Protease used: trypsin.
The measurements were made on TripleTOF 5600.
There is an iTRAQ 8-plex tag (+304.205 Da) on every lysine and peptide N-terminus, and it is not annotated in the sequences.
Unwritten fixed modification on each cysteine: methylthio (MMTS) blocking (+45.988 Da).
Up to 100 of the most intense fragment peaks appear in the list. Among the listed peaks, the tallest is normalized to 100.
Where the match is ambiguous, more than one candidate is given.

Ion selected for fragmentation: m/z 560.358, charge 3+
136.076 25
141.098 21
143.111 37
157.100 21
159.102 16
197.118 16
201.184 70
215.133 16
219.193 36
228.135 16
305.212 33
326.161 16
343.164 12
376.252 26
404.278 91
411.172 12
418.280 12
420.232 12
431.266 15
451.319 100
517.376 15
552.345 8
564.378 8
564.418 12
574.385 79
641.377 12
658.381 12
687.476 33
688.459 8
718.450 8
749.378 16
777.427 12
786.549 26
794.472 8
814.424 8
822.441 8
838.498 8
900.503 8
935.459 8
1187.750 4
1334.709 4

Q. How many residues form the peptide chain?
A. 10 residues in total.

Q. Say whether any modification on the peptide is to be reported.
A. No modifications to list.

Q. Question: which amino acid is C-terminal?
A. Lysine, K.

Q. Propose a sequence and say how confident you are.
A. VLGIVVQNTK
Assignment confidence: confident, 98%
Next best: none in contention

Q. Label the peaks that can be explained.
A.
  305.212 cleaved tag
  404.278 b1
  451.319 y1
  574.385 b3
  687.476 b4
  777.427 y4-NH3
  786.549 b5
  794.472 y4

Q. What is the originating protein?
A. Adhesion G-protein coupled receptor G1 (ADGRG1, Q9Y653), residues 312 to 321.

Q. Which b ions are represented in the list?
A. b1, b3, b4 and b5.